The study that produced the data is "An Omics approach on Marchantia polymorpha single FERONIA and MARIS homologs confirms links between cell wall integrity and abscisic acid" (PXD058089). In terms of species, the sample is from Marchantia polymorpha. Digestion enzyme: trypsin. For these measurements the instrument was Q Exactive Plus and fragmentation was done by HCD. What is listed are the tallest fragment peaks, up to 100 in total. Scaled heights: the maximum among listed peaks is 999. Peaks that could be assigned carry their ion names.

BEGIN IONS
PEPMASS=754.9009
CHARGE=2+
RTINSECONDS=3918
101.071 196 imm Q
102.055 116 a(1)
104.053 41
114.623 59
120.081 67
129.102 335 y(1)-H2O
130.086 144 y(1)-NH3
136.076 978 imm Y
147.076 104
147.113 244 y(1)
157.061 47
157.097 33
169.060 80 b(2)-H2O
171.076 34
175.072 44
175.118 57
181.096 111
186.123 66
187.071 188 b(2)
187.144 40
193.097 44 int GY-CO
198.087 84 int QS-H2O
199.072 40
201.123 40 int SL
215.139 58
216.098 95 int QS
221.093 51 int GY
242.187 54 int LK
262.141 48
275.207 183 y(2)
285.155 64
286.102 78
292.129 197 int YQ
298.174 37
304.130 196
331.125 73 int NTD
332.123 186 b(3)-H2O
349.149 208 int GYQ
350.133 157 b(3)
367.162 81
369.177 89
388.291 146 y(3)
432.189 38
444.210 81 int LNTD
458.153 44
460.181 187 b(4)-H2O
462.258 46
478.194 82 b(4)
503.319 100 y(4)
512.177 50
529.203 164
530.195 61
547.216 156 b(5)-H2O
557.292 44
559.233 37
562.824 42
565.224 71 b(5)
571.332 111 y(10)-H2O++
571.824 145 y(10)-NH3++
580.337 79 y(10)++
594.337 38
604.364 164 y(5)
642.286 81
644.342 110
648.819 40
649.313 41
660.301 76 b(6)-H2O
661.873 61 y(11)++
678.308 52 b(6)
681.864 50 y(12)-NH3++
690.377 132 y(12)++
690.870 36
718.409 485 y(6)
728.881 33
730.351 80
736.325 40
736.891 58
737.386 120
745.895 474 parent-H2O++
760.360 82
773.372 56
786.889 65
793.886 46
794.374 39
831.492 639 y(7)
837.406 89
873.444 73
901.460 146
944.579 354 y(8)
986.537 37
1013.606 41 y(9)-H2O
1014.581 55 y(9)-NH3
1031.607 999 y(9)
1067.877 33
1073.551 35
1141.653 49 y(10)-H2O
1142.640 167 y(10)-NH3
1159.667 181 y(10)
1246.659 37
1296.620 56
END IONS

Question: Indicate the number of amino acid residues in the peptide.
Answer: It contains 13 residues.

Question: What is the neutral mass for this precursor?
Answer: From (m/z − 1.00728) × 2 we get 1507.787 Da.

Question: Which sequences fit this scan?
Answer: EGYQSLLNTDLKK
Confidence: 99%

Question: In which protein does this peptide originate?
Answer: Xylose isomerase (AXG93_4697s1180, A0A176VQA8), residues 251 to 263.

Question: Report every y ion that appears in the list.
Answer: y1, y2, y3, y4, y5, y6, y7, y8, y9, y10, y11 and y12.